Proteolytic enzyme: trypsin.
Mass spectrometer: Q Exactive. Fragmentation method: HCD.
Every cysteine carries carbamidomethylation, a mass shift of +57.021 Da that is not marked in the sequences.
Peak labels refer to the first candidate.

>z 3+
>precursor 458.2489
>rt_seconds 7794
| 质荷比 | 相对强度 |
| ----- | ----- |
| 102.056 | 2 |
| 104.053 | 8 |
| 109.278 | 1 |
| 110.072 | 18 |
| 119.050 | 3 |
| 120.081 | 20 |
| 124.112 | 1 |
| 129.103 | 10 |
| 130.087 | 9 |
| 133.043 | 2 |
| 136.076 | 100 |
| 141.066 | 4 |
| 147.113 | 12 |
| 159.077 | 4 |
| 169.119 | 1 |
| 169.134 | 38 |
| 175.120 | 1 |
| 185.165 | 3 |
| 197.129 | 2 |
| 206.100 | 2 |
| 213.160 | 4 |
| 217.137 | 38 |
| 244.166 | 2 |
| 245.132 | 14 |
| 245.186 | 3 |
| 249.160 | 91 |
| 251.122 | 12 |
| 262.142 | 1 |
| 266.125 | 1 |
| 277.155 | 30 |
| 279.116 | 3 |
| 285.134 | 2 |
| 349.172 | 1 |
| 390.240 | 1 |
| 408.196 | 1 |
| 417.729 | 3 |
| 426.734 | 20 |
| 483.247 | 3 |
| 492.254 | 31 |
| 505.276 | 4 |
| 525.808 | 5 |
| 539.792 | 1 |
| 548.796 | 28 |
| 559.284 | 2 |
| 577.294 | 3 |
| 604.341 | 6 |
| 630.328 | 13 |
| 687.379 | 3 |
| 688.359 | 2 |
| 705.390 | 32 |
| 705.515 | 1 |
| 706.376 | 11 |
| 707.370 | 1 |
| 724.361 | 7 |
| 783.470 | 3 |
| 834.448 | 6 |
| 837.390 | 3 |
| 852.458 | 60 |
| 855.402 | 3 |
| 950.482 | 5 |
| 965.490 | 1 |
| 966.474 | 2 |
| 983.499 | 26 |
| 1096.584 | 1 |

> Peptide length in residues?
Length: 11 residues.

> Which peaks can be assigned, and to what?
104.053 (Imm-M) | 120.081 (Imm-F) | 129.103 (y1-H2O) | 130.087 (y1-NH3) | 136.076 (Imm-Y) | 147.113 (y1) | 217.137 (internal LM-CO) | 245.132 (internal LM) | 249.160 (a2) | 251.122 (internal MF-CO) | 262.142 (y2) | 277.155 (b2) | 279.116 (internal MF) | 349.172 (y3) | 390.240 (b3) | 408.196 (internal YLM) | 417.729 (y7-H2O^2) | 426.734 (y7^2) | 483.247 (y8-H2O^2) | 492.254 (y8^2) | 505.276 (y4) | 539.792 (y9-H2O^2) | 548.796 (y9^2) | 604.341 (y5) | 630.328 (y10^2) | 687.379 (y6-H2O) | 688.359 (y6-NH3) | 705.390 (y6) | 834.448 (y7-H2O) | 852.458 (y7) | 965.490 (y8-H2O) | 966.474 (y8-NH3) | 983.499 (y8) | 1096.584 (y9)

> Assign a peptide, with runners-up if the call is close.
LYLMFTVRSDK
Confidence in the match: 0.99
Competing matches: n/a

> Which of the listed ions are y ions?
y1, y2, y3, y4, y5, y6, y7, y8, y9 and y10.

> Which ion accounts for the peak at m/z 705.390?
For m/z 705.390, the assignment is y6: the last 6 residues (TVRSDK), charge 1+.

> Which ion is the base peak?
Ion: Imm-Y. m/z: 136.076. Corresponds to the immonium ion of tyrosine.